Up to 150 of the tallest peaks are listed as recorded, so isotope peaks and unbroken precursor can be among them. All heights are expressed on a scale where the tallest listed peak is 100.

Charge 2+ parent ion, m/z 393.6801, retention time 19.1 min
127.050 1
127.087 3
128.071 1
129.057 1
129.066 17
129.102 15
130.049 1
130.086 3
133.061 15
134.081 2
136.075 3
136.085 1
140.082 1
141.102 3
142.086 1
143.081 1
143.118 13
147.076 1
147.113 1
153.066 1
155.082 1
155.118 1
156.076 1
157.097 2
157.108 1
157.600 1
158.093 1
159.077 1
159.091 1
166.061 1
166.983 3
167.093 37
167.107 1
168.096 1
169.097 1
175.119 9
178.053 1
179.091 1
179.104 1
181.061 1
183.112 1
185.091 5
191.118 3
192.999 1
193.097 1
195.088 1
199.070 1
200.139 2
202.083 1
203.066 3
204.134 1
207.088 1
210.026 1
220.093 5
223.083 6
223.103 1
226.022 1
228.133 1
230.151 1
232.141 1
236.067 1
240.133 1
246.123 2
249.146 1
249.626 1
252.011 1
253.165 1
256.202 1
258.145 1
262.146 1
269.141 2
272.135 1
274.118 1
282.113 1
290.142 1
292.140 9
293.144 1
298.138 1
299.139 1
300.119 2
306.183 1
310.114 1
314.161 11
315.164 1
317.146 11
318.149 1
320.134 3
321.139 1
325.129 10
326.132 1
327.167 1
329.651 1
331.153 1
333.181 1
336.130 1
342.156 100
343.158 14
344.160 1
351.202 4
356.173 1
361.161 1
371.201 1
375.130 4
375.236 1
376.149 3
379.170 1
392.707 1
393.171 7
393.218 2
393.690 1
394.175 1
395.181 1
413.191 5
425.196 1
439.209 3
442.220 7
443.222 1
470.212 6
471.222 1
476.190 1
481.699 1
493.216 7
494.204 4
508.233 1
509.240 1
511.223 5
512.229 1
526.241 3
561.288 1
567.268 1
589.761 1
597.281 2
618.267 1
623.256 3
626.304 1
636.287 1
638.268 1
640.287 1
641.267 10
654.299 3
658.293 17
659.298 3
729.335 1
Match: GAFH(cam)PSN (confidence 90%)
PTMs: carbamidomethylation on H4
Calculated monoisotopic mass: 785.3457 Da
Mass error: -0.0 ppm
Bond coverage: 6 of 6
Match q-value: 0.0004
From protein: Beta-crystallin B2 (CRYBB2, P43320)
Precursor neutral mass: 785.346 Da
Residues whose order the peaks leave open: none
Interpreted peaks: 129.066 = b2, 133.061 = y1, 202.083 = y2-H2O, 203.066 = y2-NH3, 220.093 = y2, 300.119 = y3-NH3, 317.146 = y3, 318.149 = y3 iso1, 329.651 = y5^2+, 361.161 = internal H(cam)PS-H2O, 379.170 = internal H(cam)PS, 413.191 = internal AFH(cam), 439.209 = internal FH(cam)P, 442.220 = a4, 443.222 = a4 iso1, 470.212 = b4, 493.216 = y4-H2O, 494.204 = y4-NH3, 511.223 = y4, 512.229 = y4 iso1, 526.241 = internal FH(cam)PS, 567.268 = b5, 626.304 = a6, 636.287 = b6-H2O, 640.287 = y5-H2O, 641.267 = y5-NH3, 654.299 = b6, 658.293 = y5, 659.298 = y5 iso1, 729.335 = y6

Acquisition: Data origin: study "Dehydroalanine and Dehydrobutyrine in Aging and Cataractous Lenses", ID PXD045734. Organism(s): Homo sapiens. Sample details: material: lens fiber cells; extract: urea-insoluble fraction; lens region: cortex. Protein digestion was performed with trypsin. Instrument = Q Exactive; fragmentation = HCD.